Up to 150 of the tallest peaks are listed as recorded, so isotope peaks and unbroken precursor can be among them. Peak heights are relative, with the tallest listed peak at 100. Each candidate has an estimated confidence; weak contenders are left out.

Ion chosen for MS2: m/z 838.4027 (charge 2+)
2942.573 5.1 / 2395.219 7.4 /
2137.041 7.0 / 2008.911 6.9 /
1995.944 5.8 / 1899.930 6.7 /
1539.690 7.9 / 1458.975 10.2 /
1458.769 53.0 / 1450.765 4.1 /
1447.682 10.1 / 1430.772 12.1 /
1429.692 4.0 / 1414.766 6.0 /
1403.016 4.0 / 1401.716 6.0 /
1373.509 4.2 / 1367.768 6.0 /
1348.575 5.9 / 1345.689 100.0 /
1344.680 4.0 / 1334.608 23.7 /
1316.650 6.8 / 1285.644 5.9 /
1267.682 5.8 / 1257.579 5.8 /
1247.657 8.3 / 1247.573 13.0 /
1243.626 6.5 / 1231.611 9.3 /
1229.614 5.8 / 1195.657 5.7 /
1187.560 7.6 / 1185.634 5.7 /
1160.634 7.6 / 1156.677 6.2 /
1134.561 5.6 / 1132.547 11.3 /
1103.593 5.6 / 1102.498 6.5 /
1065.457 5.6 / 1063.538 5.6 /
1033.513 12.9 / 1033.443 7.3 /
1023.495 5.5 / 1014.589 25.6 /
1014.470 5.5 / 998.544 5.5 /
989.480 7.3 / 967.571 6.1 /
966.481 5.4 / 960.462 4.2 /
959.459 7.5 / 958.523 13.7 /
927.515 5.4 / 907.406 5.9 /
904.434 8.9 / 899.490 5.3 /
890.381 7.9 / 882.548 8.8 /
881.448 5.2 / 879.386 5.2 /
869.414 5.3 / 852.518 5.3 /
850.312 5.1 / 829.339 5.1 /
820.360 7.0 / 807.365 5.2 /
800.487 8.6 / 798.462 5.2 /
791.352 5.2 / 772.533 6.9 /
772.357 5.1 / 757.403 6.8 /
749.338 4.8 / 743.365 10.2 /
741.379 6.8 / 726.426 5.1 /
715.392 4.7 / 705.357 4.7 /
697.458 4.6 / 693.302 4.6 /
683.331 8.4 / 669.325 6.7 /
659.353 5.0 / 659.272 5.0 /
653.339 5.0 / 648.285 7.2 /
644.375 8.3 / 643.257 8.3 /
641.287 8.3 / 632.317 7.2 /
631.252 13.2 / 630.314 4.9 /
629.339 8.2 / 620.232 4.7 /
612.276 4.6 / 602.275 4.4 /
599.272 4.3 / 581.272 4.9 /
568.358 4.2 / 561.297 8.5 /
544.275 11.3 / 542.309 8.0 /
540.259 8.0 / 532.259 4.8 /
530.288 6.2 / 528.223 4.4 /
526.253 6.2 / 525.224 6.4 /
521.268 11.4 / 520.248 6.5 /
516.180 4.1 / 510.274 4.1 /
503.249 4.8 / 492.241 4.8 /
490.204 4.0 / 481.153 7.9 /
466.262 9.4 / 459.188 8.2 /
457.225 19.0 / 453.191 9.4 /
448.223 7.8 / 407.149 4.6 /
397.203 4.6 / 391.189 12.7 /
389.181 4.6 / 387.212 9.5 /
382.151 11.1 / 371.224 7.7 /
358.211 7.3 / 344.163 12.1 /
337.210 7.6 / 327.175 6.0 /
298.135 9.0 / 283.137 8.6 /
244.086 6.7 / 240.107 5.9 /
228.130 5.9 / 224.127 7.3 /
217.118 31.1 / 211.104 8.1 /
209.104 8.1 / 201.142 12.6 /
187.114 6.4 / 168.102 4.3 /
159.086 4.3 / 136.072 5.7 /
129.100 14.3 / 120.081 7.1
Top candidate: IDLSDVELDDLGKDE
Confidence: 0.90
PTMs: none; Chemical formula: C70H114N16O31; Monoisotopic mass: 1674.7836 Da; Precursor mass error: +4.3 ppm; Intensity explained: 12%; Bond coverage: 10 of 14; Organism: Homo sapiens; Neutral mass: 1674.791 Da; Order not shown by the fragments: I1-D2, K13-E15
Annotated peaks:
  1334.61 y12
  1247.57 y11
  391.19 y3
  1132.55 y10
  544.28 b5
  1447.68 y13
  904.43 y8
  561.30 y5
  211.10 b2-H2O
  448.22 y4
  1033.44 y9
  526.25 b5-H2O
  1285.64 b12
  791.35 y7
  772.36 b7
  659.27 y6-NH3
  1429.69 y13-H2O

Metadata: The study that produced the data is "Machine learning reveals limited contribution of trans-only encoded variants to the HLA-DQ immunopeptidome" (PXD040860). The sample under study is from Homo sapiens. Recorded for this sample: run type: fraction series; strain: IHW09063; material: HLA-homozygous B lymphoblastoid cells; medium: RPMI with 15% fetal bovine serum and sodium pyruvate; extract: HLA-DQ-bound peptides (SPVL3 antibody affinity eluate); fraction: RP-HPLC fraction 23. No digest: the peptides were measured without adding a protease. The peptides were measured on TripleTOF 5600.